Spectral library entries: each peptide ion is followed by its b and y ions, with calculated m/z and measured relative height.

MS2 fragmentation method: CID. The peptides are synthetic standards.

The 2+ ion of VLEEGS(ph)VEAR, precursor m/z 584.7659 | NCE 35
175.119	20	y1
213.160	65	b2
246.156	46	y2
321.136	2	y5²⁺
342.202	32	b3
349.647	7	y6²⁺
375.199	65	y3
414.168	10	y7²⁺
471.245	73	b4
474.267	35	y4
478.690	100	y8²⁺
528.266	45	b5
535.232	33	y9²⁺
641.265	15	y5
695.265	6	b6
698.287	61	y6
794.333	16	b7
827.329	33	y7
923.376	22	b8
956.372	87	y8
994.413	20	b9
1069.456	3	y9

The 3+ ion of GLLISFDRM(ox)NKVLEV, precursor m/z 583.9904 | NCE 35
247.129	1	y2
284.197	11	b3
397.281	5	b4
484.313	4	b5
502.781	2	y8²⁺
525.276	3	b9²⁺
560.295	3	y9²⁺
633.829	8	y10²⁺
646.345	2	b11²⁺
677.345	63	y11²⁺
695.879	6	b12²⁺
733.887	64	y12²⁺
752.421	23	b13²⁺
790.429	53	y13²⁺
816.943	100	b14²⁺

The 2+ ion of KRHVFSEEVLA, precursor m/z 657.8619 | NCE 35
507.262	8	b8²⁺
521.331	4	b4
556.796	54	b9²⁺
593.814	3	y10²⁺
613.338	100	b10²⁺
668.399	4	b5
884.474	3	b7
1013.516	3	b8
1030.520	1	y9
1112.585	4	b9
1186.621	1	y10

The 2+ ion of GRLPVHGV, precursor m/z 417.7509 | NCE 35
175.108	6	y2
212.637	2	b4²⁺
214.130	4	b2
312.167	28	y3
327.214	4	b3
330.701	100	b6²⁺
359.211	89	b7²⁺
389.240	2	y7²⁺
411.235	3	y4
508.288	5	y5
523.335	68	b5
621.372	5	y6
660.394	15	b6
717.415	1	b7